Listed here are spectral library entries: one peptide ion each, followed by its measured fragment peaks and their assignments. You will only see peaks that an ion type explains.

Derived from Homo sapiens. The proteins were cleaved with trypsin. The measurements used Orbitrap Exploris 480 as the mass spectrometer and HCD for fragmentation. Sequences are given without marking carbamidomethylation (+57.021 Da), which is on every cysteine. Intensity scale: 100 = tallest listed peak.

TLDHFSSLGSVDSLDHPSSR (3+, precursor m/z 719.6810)
175.12 24 y1
187.14 33 a2
215.14 23 b2
292.15 33 y5^2
446.24 100 y4
449.72 31 y8^2
467.23 28 b4
583.30 67 y5
609.96 23 y17^3
614.30 32 b5
698.32 58 y6
713.68 22 precursor-H2O^3
845.91 31 y16^2
898.44 35 y8
1013.46 69 y9
1027.49 25 b10-H2O
1045.49 24 b10
Reliability: near certain, 99%